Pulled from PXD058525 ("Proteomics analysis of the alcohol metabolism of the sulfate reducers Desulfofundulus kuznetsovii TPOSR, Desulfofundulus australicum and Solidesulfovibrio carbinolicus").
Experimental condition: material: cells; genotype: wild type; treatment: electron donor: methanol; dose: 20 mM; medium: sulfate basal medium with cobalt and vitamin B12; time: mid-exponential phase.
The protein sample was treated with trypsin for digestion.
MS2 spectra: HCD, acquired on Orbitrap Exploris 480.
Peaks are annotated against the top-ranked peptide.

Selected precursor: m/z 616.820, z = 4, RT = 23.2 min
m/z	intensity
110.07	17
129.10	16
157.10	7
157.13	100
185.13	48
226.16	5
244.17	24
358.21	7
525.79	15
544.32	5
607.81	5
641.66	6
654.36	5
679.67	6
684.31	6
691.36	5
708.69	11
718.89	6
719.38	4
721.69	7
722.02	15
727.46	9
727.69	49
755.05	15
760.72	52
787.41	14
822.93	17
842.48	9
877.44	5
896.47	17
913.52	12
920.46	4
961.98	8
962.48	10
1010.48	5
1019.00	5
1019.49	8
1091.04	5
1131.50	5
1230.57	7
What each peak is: 244.17 y2; 358.21 y3; 727.46 y7; 842.48 y8; 913.52 y9; 525.79 y10 2+; 654.36 y13 2+; 718.89 y14 2+; 787.41 y15 2+; 822.93 y16 2+; 896.47 y17 2+; 961.98 y18 2+; 641.66 y18 3+; 1019.00 y19 2+; 679.67 y19 3+; 708.69 y20 3+; 1091.04 y21 2+; 727.69 y21 3+; 760.72 y22 3+; 185.13 b2; 129.10 y1-H2O; 226.16 y2-H2O; 1010.48 b10-H2O; 157.13 a2; 157.10 internal VG; 110.07 Imm-H; 962.48 y18 2+ isotope; 1019.49 y19 2+ isotope
Best candidate: AIVGSNMFAHESGIHADGALKNPK (99%)
Formula: C107H170N32O33S
Matched intensity: 86%
Order taken from the database: A1-I2, S12-I14, G18-K21, P23-K24